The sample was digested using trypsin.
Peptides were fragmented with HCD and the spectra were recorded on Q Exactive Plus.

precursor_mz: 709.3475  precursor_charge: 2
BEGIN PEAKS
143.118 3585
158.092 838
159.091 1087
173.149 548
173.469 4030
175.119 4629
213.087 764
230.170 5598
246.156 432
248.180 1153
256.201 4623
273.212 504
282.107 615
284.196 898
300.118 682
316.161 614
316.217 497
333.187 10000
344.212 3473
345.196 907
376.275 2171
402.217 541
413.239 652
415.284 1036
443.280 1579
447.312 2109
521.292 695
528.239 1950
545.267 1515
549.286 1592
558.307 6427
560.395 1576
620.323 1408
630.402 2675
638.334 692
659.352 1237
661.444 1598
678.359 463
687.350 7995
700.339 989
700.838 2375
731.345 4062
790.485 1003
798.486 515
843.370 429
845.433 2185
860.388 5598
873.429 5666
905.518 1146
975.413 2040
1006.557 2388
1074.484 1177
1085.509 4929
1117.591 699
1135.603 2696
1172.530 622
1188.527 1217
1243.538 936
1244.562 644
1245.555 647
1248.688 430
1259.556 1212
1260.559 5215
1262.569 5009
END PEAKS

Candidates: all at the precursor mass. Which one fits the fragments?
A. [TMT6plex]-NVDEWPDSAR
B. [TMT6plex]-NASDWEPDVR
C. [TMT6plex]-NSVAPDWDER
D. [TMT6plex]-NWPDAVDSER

A ([TMT6plex]-NVDEWPDSAR). Count of matched b and y ions: 15 for A, 3 for B, 3 for C and 3 for D.

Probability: 99%
Matched peaks:
- 333.187: y3
- 687.350: b4
- 558.307: b3
- 873.429: b5
- 230.170: intact tag
- 860.388: y7
- 1085.509: b7
- 175.119: y1
- 731.345: y6
- 344.212: b1
- 700.838: prec-NH3^2+
- 845.433: a5
- 975.413: y8
- 528.239: y5-NH3
- 443.280: b2
- 545.267: y5
- 659.352: a4
- 1074.484: y9
- 159.091: W immonium
- 415.284: a2
- 700.339: prec-H2O^2+
- 158.092: y1-NH3
- 213.087: int PD
- 300.118: int PDS
- 1172.530: b8
- 282.107: int PDS-H2O
- 316.161: y3-NH3
- 316.217: a1
- 246.156: y2